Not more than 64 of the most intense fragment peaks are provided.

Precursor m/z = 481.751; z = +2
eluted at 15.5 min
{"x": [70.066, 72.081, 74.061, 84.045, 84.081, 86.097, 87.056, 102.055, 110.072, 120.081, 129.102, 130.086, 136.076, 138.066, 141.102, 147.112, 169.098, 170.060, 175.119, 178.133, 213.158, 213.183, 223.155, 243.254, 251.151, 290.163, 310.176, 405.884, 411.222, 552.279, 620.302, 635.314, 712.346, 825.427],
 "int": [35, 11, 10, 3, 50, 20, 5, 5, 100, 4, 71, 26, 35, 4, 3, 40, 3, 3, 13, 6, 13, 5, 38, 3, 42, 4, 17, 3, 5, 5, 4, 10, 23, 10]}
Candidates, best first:
#1 HLTEATYK 99%
Monoisotopic mass: 961.4869 Da | Explained intensity: 81% | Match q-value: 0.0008 | Residues the ladder does not order: T3-A5
Peak labels:
  147.112 y1
  310.176 y2
  411.222 y3
  712.346 y6
  825.427 y7
  251.151 b2
  552.279 b5
  129.102 y1-H2O
  130.086 y1-NH3
  635.314 b6-H2O
  223.155 a2
  74.061 immonium T
  84.045 immonium E-H2O
  84.081 immonium K-NH3
  86.097 immonium L/I
  102.055 immonium E
  110.072 immonium H
  136.076 immonium Y

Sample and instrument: The sample analysed here came from Dreissena polymorpha. Proteins run briefly into SDS-PAGE, excised as a single band, trypsin digested; peptides analysed by LC-MS/MS on a Q Exactive HF. Protein digestion was performed with trypsin.